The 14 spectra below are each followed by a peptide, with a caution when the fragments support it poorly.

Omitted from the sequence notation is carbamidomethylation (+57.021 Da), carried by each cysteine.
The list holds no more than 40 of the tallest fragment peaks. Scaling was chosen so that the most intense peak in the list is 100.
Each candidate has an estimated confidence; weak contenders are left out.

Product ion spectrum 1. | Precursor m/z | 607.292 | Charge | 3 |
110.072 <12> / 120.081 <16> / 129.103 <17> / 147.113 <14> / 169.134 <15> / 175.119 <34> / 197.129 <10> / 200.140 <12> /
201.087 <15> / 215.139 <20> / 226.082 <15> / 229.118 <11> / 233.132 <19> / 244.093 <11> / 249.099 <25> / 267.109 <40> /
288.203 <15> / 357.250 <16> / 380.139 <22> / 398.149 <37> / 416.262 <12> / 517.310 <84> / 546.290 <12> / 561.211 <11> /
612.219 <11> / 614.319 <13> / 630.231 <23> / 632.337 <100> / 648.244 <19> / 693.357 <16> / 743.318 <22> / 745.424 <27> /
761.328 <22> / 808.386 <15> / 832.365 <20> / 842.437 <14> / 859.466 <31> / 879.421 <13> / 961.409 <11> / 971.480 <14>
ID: EHMYSLAENLDTQLR [0.99]
Chemical formula: C77H122N22O27S
Explained intensity: 75%
Residues whose order the peaks leave open: E1-H2
Peaks accounted for: 110.072 [imm H], 175.119 [y(1)], 201.087 [AE internal], 226.082 [EN-H2O internal], 229.118 [LD internal], 244.093 [EN internal], 249.099 [b(2)-H2O], 267.109 [b(2)], 288.203 [y(2)], 380.139 [b(3)-H2O], 398.149 [b(3)], 416.262 [y(3)], 517.310 [y(4)], 561.211 [b(4)], 630.231 [b(5)-H2O], 632.337 [y(5)], 648.244 [b(5)], 743.318 [b(6)-H2O], 745.424 [y(6)], 761.328 [b(6)], 832.365 [b(7)], 842.437 [y(7)-NH3], 859.466 [y(7)], 961.409 [b(8)], 971.480 [y(8)-NH3]

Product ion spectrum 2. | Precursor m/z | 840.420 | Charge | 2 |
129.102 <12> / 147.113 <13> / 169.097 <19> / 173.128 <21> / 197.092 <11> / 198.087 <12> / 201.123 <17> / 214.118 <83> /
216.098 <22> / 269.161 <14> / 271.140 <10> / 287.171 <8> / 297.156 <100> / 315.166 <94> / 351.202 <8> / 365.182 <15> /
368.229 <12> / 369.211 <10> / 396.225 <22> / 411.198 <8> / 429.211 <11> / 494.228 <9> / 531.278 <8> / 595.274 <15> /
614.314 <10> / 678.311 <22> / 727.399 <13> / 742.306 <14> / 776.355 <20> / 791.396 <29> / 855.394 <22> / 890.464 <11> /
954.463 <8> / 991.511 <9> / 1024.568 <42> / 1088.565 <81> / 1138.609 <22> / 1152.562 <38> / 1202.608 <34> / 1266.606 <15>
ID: VNTVNPTVIM(ox)TEM(ox)AK [0.99]
Chemical formula: C70H122N18O25S2
Explained intensity: 78%
Residues whose order the peaks leave open: V1-N2, P6-T7, M13-A14
Peaks accounted for: 129.102 [y(1)-H2O], 147.113 [y(1)], 197.092 [b(2)-NH3], 198.087 [NT-H2O internal], 201.123 [y(2)-NH3], 214.118 [b(2)], 216.098 [NT internal], 287.171 [a(3)], 297.156 [b(3)-H2O], 315.166 [b(3)], 365.182 [y(3)], 396.225 [b(4)-H2O], 429.211 [NTVN internal], 494.228 [y(4)], 531.278 [y(5)-CH4SO], 595.274 [y(5)], 678.311 [y(6)-CH4SO], 742.306 [y(6)], 791.396 [y(7)-CH4SO], 855.394 [y(7)], 890.464 [y(8)-CH4SO], 954.463 [y(8)], 991.511 [y(9)-CH4SO], 1088.565 [y(10)-CH4SO], 1152.562 [y(10)], 1202.608 [y(11)-CH4SO], 1266.606 [y(11)]

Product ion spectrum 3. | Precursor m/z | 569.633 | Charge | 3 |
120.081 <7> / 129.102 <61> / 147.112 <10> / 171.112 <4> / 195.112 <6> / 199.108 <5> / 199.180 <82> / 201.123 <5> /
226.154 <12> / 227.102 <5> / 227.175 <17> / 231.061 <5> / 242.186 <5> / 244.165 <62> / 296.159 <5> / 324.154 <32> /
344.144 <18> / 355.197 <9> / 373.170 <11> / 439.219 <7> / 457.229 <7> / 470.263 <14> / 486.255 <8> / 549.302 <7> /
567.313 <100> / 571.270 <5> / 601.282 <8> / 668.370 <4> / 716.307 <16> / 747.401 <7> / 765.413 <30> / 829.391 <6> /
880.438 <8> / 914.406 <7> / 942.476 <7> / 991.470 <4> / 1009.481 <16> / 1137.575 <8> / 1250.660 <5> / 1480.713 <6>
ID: LLDDIKEDPTPPEPK [0.99]
Chemical formula: C76H123N17O27
Explained intensity: 91%
Residues whose order the peaks leave open: P9-T10, P12-E13
Peaks accounted for: 129.102 [y(1)-H2O], 147.112 [y(1)], 171.112 [PT-CO internal], 195.112 [PP internal], 199.108 [PT internal], 199.180 [a(2)], 226.154 [y(2)-H2O], 227.102 [PE internal], 227.175 [b(2)], 231.061 [DD internal], 242.186 [IK internal], 244.165 [y(2)], 296.159 [PTP internal], 324.154 [PPE internal], 344.144 [LDD internal], 355.197 [y(3)-H2O], 373.170 [KED internal], 439.219 [b(4)-H2O], 457.229 [b(4)], 470.263 [y(4)], 486.255 [DIKE internal], 549.302 [y(5)-H2O], 567.313 [y(5)], 747.401 [y(7)-H2O], 765.413 [y(7)], 880.438 [y(8)], 942.476 [b(8)], 991.470 [y(9)-H2O], 1009.481 [y(9)], 1137.575 [y(10)], 1250.660 [y(11)], 1480.713 [y(13)]

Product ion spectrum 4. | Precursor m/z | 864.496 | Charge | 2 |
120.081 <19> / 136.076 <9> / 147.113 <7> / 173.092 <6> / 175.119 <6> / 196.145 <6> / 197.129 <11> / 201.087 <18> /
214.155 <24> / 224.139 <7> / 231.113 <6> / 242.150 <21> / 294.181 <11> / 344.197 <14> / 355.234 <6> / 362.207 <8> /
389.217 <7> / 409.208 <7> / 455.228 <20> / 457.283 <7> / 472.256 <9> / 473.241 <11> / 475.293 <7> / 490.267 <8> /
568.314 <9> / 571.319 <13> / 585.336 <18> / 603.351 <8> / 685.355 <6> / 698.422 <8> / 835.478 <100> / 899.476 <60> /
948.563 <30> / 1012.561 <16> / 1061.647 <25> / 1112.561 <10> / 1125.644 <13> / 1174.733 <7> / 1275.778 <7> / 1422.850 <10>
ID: QIFTLIIPGPVNM(ox)IR [0.99]
Chemical formula: C80H134N20O20S
Explained intensity: 75%
Residues whose order the peaks leave open: Q1-I2, P8-I14
Peaks accounted for: 120.081 [imm F], 175.119 [y(1)], 214.155 [a(2)], 224.139 [b(2)-H2O], 242.150 [b(2)], 344.197 [IFT-H2O internal], 362.207 [IFT internal], 389.217 [b(3)], 472.256 [b(4)-H2O], 473.241 [b(4)-NH3], 475.293 [IFTL internal], 490.267 [b(4)], 585.336 [b(5)-H2O], 603.351 [b(5)], 698.422 [b(6)-H2O], 835.478 [y(8)-CH4SO], 899.476 [y(8)], 948.563 [y(9)-CH4SO], 1012.561 [y(9)], 1061.647 [y(10)-CH4SO], 1125.644 [y(10)], 1174.733 [y(11)-CH4SO], 1275.778 [y(12)-CH4SO], 1422.850 [y(13)-CH4SO]

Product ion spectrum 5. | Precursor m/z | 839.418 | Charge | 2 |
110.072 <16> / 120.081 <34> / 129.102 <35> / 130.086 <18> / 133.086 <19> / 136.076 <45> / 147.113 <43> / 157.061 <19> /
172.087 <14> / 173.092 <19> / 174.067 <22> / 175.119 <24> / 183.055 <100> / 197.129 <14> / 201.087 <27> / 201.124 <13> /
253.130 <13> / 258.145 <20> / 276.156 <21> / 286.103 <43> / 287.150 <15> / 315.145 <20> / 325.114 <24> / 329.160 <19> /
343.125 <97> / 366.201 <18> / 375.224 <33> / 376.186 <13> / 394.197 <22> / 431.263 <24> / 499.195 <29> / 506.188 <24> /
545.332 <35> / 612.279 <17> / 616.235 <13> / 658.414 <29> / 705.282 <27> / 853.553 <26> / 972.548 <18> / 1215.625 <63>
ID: QFAWELLDAANNTGK [0.60] / PIVIFDGTYCHVEK [0.05] / none of these [0.35]
More than one sequence is compatible with the scan.
Peaks accounted for, assuming the first: 120.081 [imm F], 129.102 [y(1)-H2O], 130.086 [y(1)-NH3], 147.113 [y(1)], 329.160 [b(3)-H2O]

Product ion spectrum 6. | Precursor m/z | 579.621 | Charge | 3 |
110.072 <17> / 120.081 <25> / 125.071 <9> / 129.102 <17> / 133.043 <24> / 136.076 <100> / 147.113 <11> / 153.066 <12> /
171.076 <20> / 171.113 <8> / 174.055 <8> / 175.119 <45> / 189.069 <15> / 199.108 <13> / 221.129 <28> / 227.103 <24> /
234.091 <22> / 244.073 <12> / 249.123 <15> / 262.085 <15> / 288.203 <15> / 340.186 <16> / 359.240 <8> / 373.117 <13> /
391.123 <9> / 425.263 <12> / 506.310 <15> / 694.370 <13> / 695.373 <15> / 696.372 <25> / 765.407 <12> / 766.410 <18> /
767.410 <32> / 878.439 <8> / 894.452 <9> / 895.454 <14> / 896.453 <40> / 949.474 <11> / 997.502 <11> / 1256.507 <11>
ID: DGYPELIYLHQSSSK [0.60] / none of these [0.40]
Peaks accounted for: 110.072 [imm H], 129.102 [y(1)-H2O], 136.076 [imm Y], 147.113 [y(1)], 949.474 [y(8)]

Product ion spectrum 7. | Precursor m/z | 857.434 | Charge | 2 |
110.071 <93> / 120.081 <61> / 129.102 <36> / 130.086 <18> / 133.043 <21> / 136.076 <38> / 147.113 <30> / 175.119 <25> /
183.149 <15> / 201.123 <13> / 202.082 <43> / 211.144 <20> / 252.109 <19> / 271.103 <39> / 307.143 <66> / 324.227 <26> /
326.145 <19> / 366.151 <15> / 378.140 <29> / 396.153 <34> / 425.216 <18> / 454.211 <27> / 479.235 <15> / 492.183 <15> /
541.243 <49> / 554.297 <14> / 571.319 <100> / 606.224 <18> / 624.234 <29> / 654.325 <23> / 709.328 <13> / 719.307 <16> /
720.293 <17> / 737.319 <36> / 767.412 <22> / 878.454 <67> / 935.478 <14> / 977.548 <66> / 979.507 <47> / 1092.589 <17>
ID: EEHNNIPILLSFCK [0.99]
Chemical formula: C76H120N20O23S
Explained intensity: 66%
Residues whose order the peaks leave open: E1-H3, P7-I8
Peaks accounted for: 110.071 [imm H], 120.081 [imm F], 129.102 [y(1)-H2O], 130.086 [y(1)-NH3], 133.043 [imm C(cam)], 147.113 [y(1)], 183.149 [IP-CO internal], 201.123 [LS internal], 211.144 [IP internal], 252.109 [HN internal], 307.143 [y(2)], 324.227 [IPI internal], 366.151 [HNN internal], 378.140 [b(3)-H2O], 396.153 [b(3)], 454.211 [y(3)], 479.235 [HNNI internal], 492.183 [b(4)-H2O], 541.243 [y(4)], 606.224 [b(5)-H2O], 624.234 [b(5)], 654.325 [y(5)], 709.328 [a(6)], 719.307 [b(6)-H2O], 720.293 [b(6)-NH3], 737.319 [b(6)], 767.412 [y(6)], 977.548 [y(8)]

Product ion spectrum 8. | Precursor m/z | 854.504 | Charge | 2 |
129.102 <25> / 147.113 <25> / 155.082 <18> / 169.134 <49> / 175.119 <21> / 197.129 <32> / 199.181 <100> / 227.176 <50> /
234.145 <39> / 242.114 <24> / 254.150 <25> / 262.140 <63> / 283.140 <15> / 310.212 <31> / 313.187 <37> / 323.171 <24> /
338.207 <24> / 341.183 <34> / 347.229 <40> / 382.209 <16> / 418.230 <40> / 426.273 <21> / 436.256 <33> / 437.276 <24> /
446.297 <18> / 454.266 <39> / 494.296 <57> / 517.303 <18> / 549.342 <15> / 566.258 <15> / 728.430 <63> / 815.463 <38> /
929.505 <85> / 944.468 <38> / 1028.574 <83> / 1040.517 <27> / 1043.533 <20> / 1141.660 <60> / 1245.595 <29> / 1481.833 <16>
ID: ILSGPVLVNSPNAVLSK [0.99]
Chemical formula: C77H134N20O23
Explained intensity: 64%
Residues whose order the peaks leave open: S3-V6, P11-A13
Peaks accounted for: 129.102 [y(1)-H2O], 147.113 [y(1)], 155.082 [GP internal], 169.134 [PV-CO internal], 197.129 [PV internal], 199.181 [a(2)], 227.176 [b(2)], 234.145 [y(2)], 242.114 [SGP internal], 254.150 [GPV internal], 283.140 [PNA internal], 310.212 [PVL internal], 341.183 [SGPV internal], 347.229 [y(3)], 382.209 [PNAV internal], 426.273 [VLVN internal], 446.297 [y(4)], 549.342 [b(6)-H2O], 728.430 [y(7)], 815.463 [y(8)], 929.505 [y(9)], 1028.574 [y(10)], 1141.660 [y(11)], 1481.833 [y(15)]

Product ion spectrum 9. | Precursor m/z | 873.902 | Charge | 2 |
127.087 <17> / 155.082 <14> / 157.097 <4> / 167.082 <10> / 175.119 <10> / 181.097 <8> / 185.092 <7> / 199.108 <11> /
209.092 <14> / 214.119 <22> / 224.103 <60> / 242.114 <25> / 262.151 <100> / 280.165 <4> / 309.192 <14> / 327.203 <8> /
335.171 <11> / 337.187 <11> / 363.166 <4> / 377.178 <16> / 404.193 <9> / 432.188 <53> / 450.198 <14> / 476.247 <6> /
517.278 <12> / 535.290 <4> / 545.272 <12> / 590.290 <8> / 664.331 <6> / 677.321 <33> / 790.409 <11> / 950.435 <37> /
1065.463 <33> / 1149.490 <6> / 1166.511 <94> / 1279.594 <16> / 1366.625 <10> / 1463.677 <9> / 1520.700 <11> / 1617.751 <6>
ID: EPGPSITDCISNVDSR [0.99]
Chemical formula: C70H115N21O29S
Explained intensity: 81%
Residues whose order the peaks leave open: none
Peaks accounted for: 127.087 [PG-CO internal], 155.082 [PG internal], 157.097 [PS-CO internal], 167.082 [PS-H2O internal], 175.119 [y(1)], 185.092 [PS internal], 199.108 [a(2)], 209.092 [b(2)-H2O], 214.119 [NV internal], 224.103 [GPS-H2O internal], 242.114 [GPS internal], 262.151 [y(2)], 363.166 [b(4)-H2O], 377.178 [y(3)], 450.198 [b(5)-H2O], 476.247 [y(4)], 590.290 [y(5)], 664.331 [b(7)-H2O], 677.321 [y(6)], 790.409 [y(7)], 950.435 [y(8)], 1065.463 [y(9)], 1149.490 [y(10)-NH3], 1166.511 [y(10)], 1279.594 [y(11)], 1366.625 [y(12)], 1463.677 [y(13)], 1520.700 [y(14)], 1617.751 [y(15)]

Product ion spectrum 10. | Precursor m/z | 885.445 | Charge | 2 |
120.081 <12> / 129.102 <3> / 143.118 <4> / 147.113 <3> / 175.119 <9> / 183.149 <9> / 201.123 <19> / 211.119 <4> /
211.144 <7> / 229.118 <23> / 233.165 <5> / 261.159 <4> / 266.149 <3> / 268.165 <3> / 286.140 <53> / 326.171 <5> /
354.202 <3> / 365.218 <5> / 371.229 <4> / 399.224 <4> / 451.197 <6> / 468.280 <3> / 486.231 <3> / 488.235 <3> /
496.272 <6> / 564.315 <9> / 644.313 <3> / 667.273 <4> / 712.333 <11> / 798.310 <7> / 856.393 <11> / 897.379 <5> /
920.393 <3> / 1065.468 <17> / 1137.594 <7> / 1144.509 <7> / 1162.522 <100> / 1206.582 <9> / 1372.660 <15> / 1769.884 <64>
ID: AREEFPTFIDEFIR [0.90]
Chemical formula: C82H120N20O24
Explained intensity: 25%
Residues whose order the peaks leave open: A1-E4, P6-D10, E11-I13
Peaks accounted for: 120.081 [imm F], 175.119 [y(1)], 211.119 [b(2)-NH3], 486.231 [b(4)], 564.315 [y(4)], 1137.594 [y(9)], 1206.582 [b(10)], 1769.884 [precursor]

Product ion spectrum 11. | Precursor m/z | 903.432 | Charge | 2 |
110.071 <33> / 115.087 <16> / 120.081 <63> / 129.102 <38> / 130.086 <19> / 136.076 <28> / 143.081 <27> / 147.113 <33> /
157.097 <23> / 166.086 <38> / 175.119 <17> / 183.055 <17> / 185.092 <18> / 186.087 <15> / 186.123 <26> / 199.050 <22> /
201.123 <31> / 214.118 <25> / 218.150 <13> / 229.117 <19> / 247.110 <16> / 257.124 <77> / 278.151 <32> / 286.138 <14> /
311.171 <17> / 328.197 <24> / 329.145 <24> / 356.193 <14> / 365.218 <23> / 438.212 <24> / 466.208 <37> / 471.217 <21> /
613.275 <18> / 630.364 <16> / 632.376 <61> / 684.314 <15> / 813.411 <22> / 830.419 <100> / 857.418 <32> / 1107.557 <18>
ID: SPFGSMELTGHLGDVMK [0.60] / none of these [0.40]
Peaks accounted for: 110.071 [imm H], 120.081 [imm F], 129.102 [y(1)-H2O], 130.086 [y(1)-NH3], 147.113 [y(1)], 157.097 [a(2)], 185.092 [b(2)], 278.151 [y(2)]

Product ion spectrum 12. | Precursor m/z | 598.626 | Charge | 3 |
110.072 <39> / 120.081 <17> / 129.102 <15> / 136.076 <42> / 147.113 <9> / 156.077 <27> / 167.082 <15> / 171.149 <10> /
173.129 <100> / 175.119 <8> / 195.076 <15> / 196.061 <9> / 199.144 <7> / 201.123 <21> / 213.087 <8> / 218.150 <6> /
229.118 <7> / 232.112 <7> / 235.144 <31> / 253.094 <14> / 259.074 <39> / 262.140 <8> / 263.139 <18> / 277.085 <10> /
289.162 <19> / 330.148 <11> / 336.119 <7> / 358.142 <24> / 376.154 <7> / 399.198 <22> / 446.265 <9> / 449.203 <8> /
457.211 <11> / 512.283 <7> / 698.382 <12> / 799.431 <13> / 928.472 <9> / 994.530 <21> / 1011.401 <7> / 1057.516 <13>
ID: EM(ox)VVYVEETVSLHDK [0.99]
Chemical formula: C78H124N18O28S
Explained intensity: 42%
Residues whose order the peaks leave open: E1-M2, V4-V6, V10-S11
Peaks accounted for: 110.072 [imm H], 129.102 [y(1)-H2O], 136.076 [imm Y], 147.113 [y(1)], 213.087 [b(2)-CH4SO], 259.074 [b(2)-H2O], 262.140 [y(2)], 277.085 [b(2)], 358.142 [b(3)-H2O], 376.154 [b(3)], 399.198 [y(3)], 457.211 [b(4)-H2O], 512.283 [y(4)], 698.382 [y(6)], 799.431 [y(7)], 928.472 [y(8)], 1057.516 [y(9)]

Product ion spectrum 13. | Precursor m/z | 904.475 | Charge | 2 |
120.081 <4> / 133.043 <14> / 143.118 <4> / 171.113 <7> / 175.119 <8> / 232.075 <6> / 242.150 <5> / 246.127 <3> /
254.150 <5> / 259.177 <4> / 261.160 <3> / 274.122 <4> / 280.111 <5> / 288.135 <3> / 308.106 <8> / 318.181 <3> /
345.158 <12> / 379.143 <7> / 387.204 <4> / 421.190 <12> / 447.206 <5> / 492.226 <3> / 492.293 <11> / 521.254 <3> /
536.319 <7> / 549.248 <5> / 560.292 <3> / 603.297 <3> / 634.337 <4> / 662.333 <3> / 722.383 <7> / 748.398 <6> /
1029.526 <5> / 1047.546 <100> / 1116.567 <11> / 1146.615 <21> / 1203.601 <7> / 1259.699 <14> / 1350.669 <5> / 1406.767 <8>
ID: GLACFLVPVETEGIFR [0.99]
Chemical formula: C83H130N20O23S
Explained intensity: 79%
Residues whose order the peaks leave open: G1-L2, P8-E10, T11-E12, G13-F15
Peaks accounted for: 120.081 [imm F], 133.043 [imm C(cam)], 143.118 [a(2)], 171.113 [b(2)], 175.119 [y(1)], 232.075 [AC internal], 242.150 [b(3)], 261.160 [FL internal], 280.111 [CF-CO internal], 308.106 [CF internal], 318.181 [GIF internal], 345.158 [LAC internal], 379.143 [ACF internal], 421.190 [CFL internal], 492.226 [LACF internal], 492.293 [y(4)], 521.254 [a(5)], 549.248 [b(5)], 634.337 [a(6)], 662.333 [b(6)], 722.383 [y(6)], 1047.546 [y(9)], 1146.615 [y(10)], 1259.699 [y(11)], 1406.767 [y(12)]

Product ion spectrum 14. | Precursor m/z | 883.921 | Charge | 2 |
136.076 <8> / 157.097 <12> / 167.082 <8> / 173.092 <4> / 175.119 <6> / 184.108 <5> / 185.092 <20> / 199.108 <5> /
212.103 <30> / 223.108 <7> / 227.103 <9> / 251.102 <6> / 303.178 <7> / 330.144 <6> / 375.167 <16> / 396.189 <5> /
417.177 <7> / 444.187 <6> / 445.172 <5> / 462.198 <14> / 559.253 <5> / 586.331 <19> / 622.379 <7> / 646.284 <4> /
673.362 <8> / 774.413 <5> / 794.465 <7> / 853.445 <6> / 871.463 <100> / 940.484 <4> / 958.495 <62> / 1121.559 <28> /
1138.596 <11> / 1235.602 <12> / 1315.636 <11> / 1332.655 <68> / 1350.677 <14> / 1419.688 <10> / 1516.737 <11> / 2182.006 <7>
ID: YSPSPNYSPTSPSVAGR [0.99]
Chemical formula: C77H115N21O27
Explained intensity: 88%
Source protein: DNA-directed RNA polymerase subunit (LOC118270285, A0A2H1W8D6)
Protein's organism: Spodoptera frugiperda
Residues whose order the peaks leave open: Y1-S2, P12-V14, A15-G16
Peaks accounted for: 136.076 [imm Y], 157.097 [SP-CO internal], 167.082 [SP-H2O internal], 175.119 [y(1)], 184.108 [PN-CO internal], 185.092 [SP internal], 199.108 [PT internal], 212.103 [PN internal], 223.108 [a(2)], 251.102 [b(2)], 303.178 [y(3)], 330.144 [b(3)-H2O], 375.167 [PNY internal], 396.189 [PSPN internal], 417.177 [b(4)-H2O], 462.198 [SPNY internal], 559.253 [PSPNY internal], 586.331 [y(6)], 646.284 [b(6)], 673.362 [y(7)], 774.413 [y(8)], 853.445 [y(9)-H2O], 871.463 [y(9)], 940.484 [y(10)-H2O], 958.495 [y(10)], 1121.559 [y(11)], 1235.602 [y(12)], 1315.636 [y(13)-NH3], 1332.655 [y(13)], 1419.688 [y(14)], 1516.737 [y(15)]

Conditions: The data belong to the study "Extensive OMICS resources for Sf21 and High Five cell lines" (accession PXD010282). Species listed for the study: Spodoptera frugiperda and Trichoplusia ni. Enzyme used for proteolysis: trypsin. Peaks come from MaxQuant's processed lists, in which most multiply charged fragments are given as 1+.